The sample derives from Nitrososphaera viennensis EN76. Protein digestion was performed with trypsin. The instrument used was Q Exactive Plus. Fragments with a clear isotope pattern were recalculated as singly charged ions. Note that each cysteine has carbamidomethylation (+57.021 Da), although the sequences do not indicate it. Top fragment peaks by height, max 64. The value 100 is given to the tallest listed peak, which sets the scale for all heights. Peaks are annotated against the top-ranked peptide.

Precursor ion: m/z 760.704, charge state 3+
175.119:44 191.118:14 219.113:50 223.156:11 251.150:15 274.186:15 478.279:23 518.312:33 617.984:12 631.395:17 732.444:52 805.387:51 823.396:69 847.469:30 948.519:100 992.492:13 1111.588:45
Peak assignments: 175.119: y1; 223.156: a2; 251.150: b2; 274.186: y2; 478.279: b4; 518.312: y4; 631.395: y5; 732.444: y6; 805.387: b7-H2O; 823.396: b7; 847.469: y7; 948.519: y8; 1111.588: y9
Interpretation: HINIEDTVSCYTDTIMLVR
Certainty: very high
Runners-up: n/a
Modifications: only the fixed ones
Elemental formula: C97H158N26O33S2
Source protein: LysC-like protein (NVIE_016530, A0A060HQY2)
Neutral mass: 2279.090 Da
Order not shown by the fragments: H1-I2, N3-I4, E5-T7, V8-C10, M16-L17